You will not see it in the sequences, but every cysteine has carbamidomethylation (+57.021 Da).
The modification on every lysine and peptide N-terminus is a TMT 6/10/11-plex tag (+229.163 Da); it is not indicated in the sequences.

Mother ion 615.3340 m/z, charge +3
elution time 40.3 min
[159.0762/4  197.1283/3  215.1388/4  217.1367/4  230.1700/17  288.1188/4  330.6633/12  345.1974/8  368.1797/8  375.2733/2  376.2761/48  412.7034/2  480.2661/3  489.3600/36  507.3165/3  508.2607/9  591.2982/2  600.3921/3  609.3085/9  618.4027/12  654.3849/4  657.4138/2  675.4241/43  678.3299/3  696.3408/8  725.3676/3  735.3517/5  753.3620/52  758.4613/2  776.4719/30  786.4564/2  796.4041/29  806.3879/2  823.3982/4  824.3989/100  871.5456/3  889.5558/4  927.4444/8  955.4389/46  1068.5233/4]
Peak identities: 159.08 int. TG, 197.13 int. LT-H2O, 215.14 int. LT, 230.17 cleaved tag, 288.12 int. TGE, 345.20 b1+, 376.28 y1+, 480.27 a2+, 489.36 y2+, 508.26 b2+, 591.30 b3-H2O+, 600.39 y3-H2O+, 609.31 b3+, 618.40 y3+, 657.41 y4-H2O+, 675.42 y4+, 678.33 b4-H2O+, 696.34 b4+, 725.37 a5+, 735.35 b5-H2O+, 753.36 b5+, 758.46 y5-H2O+, 776.47 y5+, 796.40 a6+, 806.39 b6-H2O+, 824.40 b6+, 871.55 y6-H2O+, 889.56 y6+, 927.44 a7+, 955.44 b7+, 1068.52 b8+
Best hit: DYTSGAMLTGELK
Match probability: 99%
PTMs: only the fixed ones; Molecular formula: C75[13C]8H136N16[15N]2O26S; Precursor mass error: -0.1 ppm; Explained intensity: 93%; Bonds covered: 12 of 12; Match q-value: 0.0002; Precursor neutral mass: 1842.980 Da

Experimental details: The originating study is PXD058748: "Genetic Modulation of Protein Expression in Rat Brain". Sample from Rattus norvegicus. Recorded for this sample: material: whole brain. The digesting enzyme was trypsin. Instrument: Orbitrap Fusion; fragmentation: HCD.